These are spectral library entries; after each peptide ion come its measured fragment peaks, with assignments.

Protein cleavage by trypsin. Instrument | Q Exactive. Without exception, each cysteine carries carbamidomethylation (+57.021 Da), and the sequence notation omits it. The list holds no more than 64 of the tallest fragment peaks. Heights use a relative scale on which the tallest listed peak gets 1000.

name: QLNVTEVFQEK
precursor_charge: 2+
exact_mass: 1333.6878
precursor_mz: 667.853
peak_mz: [1148.621, 1093.558, 880.442, 779.390, 766.406, 719.400, 714.390, 650.353, 587.378, 551.284, 521.277, 520.290, 504.248, 474.291, 444.209, 437.253, 427.233, 410.242, 404.216, 393.217, 387.187, 386.206, 375.203, 369.250, 361.208, 356.192, 339.167, 338.184, 330.166, 312.155, 297.156, 294.145, 276.161, 276.131, 258.145, 258.109, 246.182, 243.134, 242.150, 240.134, 231.098, 228.135, 225.124, 224.140, 214.156, 201.124, 197.129, 196.145, 187.108, 186.123, 183.114, 169.134, 169.098, 165.103, 157.134, 147.113, 145.062, 141.066, 130.087, 129.103, 129.066, 120.082, 102.056, 101.068]
abundance: [88, 137, 581, 146, 156, 98, 149, 227, 133, 603, 80, 91, 105, 79, 103, 92, 167, 151, 187, 107, 617, 203, 85, 307, 131, 131, 719, 220, 344, 152, 157, 80, 215, 197, 466, 158, 235, 86, 196, 147, 289, 145, 430, 279, 660, 167, 1000, 483, 247, 245, 105, 107, 96, 96, 537, 459, 142, 118, 282, 465, 240, 357, 116, 260]
ann: [null, "y9", "y7", "y6", "b7-H2O", null, null, "y5", null, "y4", null, null, "internal EVFQ", null, "internal NVTE", "b4-H2O", null, null, "y3", null, "y3-NH3", "y3-H2O", "internal VFQ", null, null, "b3", "b3-NH3", "b3-H2O", "internal VTE", "internal VTE-H2O", null, null, null, null, "y2-H2O", "internal QE", null, null, "b2", null, "internal TE", "internal LN", "b2-NH3", "b2-H2O", "a2", "internal VT", null, null, null, null, "internal VT-H2O", null, null, null, null, "y1", null, null, "y1-NH3", "y1-H2O", null, "immonium F", "immonium E", null]
Est. probability: 0.99